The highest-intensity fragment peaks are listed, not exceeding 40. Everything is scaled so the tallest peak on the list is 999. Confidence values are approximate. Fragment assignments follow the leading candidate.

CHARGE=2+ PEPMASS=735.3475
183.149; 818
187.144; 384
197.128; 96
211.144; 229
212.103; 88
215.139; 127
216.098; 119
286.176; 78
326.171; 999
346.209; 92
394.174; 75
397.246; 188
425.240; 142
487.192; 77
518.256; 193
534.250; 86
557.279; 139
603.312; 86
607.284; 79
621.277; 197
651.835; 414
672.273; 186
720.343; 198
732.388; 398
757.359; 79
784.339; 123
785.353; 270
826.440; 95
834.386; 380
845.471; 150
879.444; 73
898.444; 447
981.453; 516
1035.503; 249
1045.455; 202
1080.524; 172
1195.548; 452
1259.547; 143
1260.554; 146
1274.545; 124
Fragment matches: y5 (621.277), y6 (784.339), y8 (1045.455), y10 (1259.547), b2 (211.144), b3 (326.171), b4 (425.240), y5-CH4SO (557.279), y6-CH4SO (720.343), y7-CH4SO (834.386), y8-CH4SO (981.453), y9-CH4SO (1080.524), y10-CH4SO (1195.548), a2 (183.149), a4 (397.246), y10 13C (1260.554)
Matches:
1. PIDVFNYGNM(+15.99)QR [75%]
Measured neutral mass: 1468.680 Da

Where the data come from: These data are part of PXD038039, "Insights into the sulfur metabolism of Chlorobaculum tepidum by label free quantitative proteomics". Organism of origin: Chlorobaculum tepidum TLS. Sample details: material: whole cell lysate; time: 20 hours post incubation. The digest was prepared with trypsin. Precursors were fragmented using HCD.